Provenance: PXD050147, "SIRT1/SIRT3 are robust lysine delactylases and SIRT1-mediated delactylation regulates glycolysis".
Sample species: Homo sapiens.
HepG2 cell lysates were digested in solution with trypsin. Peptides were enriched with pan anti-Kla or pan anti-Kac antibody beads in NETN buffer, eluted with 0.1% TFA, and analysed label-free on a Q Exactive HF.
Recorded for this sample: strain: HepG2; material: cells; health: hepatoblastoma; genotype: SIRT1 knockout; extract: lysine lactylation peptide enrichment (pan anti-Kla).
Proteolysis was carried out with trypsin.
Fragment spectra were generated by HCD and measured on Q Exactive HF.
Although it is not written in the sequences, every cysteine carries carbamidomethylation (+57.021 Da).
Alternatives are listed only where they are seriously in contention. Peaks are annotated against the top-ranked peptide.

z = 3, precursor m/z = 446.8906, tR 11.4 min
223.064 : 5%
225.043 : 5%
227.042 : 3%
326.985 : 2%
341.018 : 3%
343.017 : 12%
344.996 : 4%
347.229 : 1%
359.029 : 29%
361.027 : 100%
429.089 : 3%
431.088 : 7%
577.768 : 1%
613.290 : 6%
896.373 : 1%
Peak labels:
347.229 → y2
577.768 → y8++
613.290 → y9++
Best hit: IADREDEYK[+72.0211]K (35%)